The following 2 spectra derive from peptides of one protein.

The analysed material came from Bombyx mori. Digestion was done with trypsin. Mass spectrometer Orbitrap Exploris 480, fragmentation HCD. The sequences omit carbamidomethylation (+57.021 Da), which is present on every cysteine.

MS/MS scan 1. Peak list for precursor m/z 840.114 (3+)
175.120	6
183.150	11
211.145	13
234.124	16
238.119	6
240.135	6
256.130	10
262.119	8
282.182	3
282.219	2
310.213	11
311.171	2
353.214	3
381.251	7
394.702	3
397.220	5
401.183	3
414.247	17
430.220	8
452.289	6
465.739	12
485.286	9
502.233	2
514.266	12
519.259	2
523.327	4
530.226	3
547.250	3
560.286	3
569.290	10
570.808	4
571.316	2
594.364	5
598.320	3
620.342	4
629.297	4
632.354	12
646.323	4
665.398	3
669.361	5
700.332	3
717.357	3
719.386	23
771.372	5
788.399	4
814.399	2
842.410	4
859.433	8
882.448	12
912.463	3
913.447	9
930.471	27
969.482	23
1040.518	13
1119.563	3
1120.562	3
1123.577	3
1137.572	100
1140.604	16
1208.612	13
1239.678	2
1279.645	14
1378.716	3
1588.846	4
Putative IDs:
  NFN(+0.98)GLVAAAAPLVAAPASYSFAPAAR | 0.95
Ions assigned:
175.120	6	y1
183.150	11	int PL-CO
211.145	13	int PL
234.124	16	a2
238.119	6	int PAS-H2O
240.135	6	int AAP
256.130	10	int PAS
262.119	8	b2
282.182	3	int APL
282.219	2	none
310.213	11	int PLV
311.171	2	int AAAP
353.214	3	none
381.251	7	int APLV
394.702	3	none
397.220	5	y4-NH3
401.183	3	none
414.247	17	y4
430.220	8	none
452.289	6	int PLVAA
465.739	12	none
485.286	9	y5
502.233	2	none
514.266	12	none
519.259	2	a5
523.327	4	none
530.226	3	b5-NH3
547.250	3	b5
560.286	3	y11-H2O^2
569.290	10	y11^2
570.808	4	none
571.316	2	none
594.364	5	none
598.320	3	none
620.342	4	none
629.297	4	b6-NH3
632.354	12	y6
646.323	4	b6
665.398	3	none
669.361	5	none
700.332	3	b7-NH3
717.357	3	b7
719.386	23	y7
771.372	5	b8-NH3
788.399	4	b8
814.399	2	none
842.410	4	b9-NH3
859.433	8	b9
882.448	12	y8
912.463	3	b10-H2O
913.447	9	b10-NH3
930.471	27	b10
969.482	23	y9
1040.518	13	y10
1119.563	3	y11-H2O
1120.562	3	y11-H2O+i
1123.577	3	b12-NH3
1137.572	100	y11
1140.604	16	b12
1208.612	13	y12
1239.678	2	b13
1279.645	14	y13
1378.716	3	y14
1588.846	4	y16

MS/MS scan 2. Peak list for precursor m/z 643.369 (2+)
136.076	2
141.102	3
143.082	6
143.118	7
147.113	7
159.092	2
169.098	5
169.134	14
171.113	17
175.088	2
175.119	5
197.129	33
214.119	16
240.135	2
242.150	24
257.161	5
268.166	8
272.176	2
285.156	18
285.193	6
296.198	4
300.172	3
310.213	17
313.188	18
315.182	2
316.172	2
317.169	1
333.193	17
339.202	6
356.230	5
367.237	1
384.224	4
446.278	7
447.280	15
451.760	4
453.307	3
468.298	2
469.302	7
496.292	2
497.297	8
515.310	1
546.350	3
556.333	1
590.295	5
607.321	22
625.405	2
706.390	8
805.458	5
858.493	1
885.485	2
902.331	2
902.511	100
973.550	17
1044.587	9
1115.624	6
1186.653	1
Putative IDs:
  VAAAAPVVPTYAR | 0.99
Ions assigned:
136.076	2	imm Y
141.102	3	int AP-CO
143.082	6	int AA
143.118	7	a2
147.113	7	none
159.092	2	none
169.098	5	int AP
169.134	14	int PV-CO
171.113	17	b2
175.088	2	none
175.119	5	y1
197.129	33	int PV
214.119	16	int AAA
240.135	2	int AAP
242.150	24	b3
257.161	5	none
268.166	8	int APV
272.176	2	none
285.156	18	int AAAA
285.193	6	a4
296.198	4	int PVV
300.172	3	none
310.213	17	none
313.188	18	b4
315.182	2	none
316.172	2	none
317.169	1	none
333.193	17	none
339.202	6	int AAPV
356.230	5	a5
367.237	1	int APVV
384.224	4	b5
446.278	7	none
447.280	15	none
451.760	4	y8^2
453.307	3	none
468.298	2	none
469.302	7	none
496.292	2	none
497.297	8	none
515.310	1	none
546.350	3	none
556.333	1	none
590.295	5	y5-NH3
607.321	22	y5
625.405	2	none
706.390	8	y6
805.458	5	y7
858.493	1	none
885.485	2	y8-NH3
902.331	2	none
902.511	100	y8
973.550	17	y9
1044.587	9	y10
1115.624	6	y11
1186.653	1	y12

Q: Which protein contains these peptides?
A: Putative cuticle protein (BmorCPH21, C0H6H7).

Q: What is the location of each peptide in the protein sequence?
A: NFNGLVAAAAPLVAAPASYSFAPAAR (61-86), VAAAAPVVPTYAR (96-108).

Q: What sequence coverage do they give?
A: The peptides cover 39 of the 149 residues, i.e. 26%.